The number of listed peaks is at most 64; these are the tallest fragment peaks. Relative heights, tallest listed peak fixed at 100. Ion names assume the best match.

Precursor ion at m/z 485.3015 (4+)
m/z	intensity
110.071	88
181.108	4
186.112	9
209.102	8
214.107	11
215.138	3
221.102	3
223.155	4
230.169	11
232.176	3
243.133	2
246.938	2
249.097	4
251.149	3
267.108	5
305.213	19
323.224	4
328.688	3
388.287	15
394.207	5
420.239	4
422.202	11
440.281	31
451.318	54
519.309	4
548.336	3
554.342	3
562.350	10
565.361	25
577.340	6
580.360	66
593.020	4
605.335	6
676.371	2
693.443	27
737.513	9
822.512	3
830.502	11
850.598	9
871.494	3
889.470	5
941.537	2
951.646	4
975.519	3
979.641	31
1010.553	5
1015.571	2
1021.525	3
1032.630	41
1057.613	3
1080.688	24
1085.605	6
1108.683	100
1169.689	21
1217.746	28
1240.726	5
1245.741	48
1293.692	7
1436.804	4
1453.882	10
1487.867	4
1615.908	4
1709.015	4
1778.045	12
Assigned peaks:
  451.318 y1 +K(tmtpro)
  580.360 y2 +E
  693.443 y3 +L
  830.502 y4 +H
  737.513 b1 +(tmtpro)-K(tmtpro)
  850.598 b2 +L
  979.641 b3 +E
  1108.683 b4 +E
  1245.741 b5 +H
  1487.867 b7 +LE
  562.350 y2-H2O
  941.537 y5-H2O
  951.646 a3
  1080.688 a4
  1217.746 a5
  215.138 int. LE-CO
  223.155 int. HL-CO
  243.133 int. LE
  249.097 int. EH-H2O
  251.149 int. HL
  267.108 int. EH
  110.071 immonium H
  305.213 intact tag
Hits:
#1 (tmtpro)-K(tmtpro)LEEHLEK(tmtpro) (secure, 99%)
PTMs: a TMTpro tag on the N-terminus, a TMTpro tag on K1 and a TMTpro tag on K8 | Chemical formula: C69[13C]21H151N15[15N]6O24 | Source protein: Protein Hook homolog 3 (Hook3, Q8BUK6) | Species: Mus musculus | Precursor neutral mass: 1937.177 Da | Residues whose order the peaks leave open: none

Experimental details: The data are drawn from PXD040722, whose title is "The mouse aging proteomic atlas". The sample derives from Mus musculus. Experimental condition: strain: C57BL/6J; genotype: wild type; mixed in run: ages 6, 15, 24 and 30 months. Protease for the digest: trypsin. Mass spectrometer used: Orbitrap Fusion Lumos.